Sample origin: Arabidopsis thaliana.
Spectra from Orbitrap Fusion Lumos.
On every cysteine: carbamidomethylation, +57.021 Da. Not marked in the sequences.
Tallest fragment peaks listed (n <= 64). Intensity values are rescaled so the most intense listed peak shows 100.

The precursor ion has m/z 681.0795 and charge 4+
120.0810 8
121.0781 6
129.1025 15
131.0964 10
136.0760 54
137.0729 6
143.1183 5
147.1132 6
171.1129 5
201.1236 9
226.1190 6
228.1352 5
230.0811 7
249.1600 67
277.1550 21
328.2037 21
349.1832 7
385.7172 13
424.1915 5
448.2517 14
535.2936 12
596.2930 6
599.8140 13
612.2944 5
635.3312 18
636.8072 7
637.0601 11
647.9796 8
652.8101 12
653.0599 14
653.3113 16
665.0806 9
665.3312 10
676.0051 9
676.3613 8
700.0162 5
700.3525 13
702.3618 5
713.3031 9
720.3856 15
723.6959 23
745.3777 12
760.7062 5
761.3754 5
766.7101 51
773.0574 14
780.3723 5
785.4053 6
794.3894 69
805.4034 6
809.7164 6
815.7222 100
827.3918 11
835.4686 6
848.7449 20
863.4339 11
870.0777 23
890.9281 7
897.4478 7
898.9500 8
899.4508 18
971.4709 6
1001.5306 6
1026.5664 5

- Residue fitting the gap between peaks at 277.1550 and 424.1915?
  The gap equals 147.0365 and corresponds to methionine (M) with oxidation, which has a residue mass of 147.0354.

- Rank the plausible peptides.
  LYM[Oxidation]EARPM[Oxidation]EEGLAEAIDDGRIGPR (confident, 99%)

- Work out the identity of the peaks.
  imm. Y (136.0760), internal GL-28 (143.1183), internal GL (171.1129), a2 (249.1600), b2 (277.1550), y6^2+ (328.2037), y7^2+ (385.7172), b3 (424.1915), y10^2+ (535.2936), y11^2+ (599.8140), y12^2+ (635.3312), y18^3+ (647.9796), y23^4+ (652.8101), y23^4+ isotope (653.0599), y23^4+ 2nd isotope (653.3113), parent-64^4+ (665.0806), parent-64^4+ isotope (665.3312), y19^3+ (700.0162), y14^2+ (720.3856), y20^3+ (723.6959), y21^3+ (766.7101), b6 (780.3723), y22^3+ (815.7222), y23^3+ (870.0777), y18^2+ (971.4709)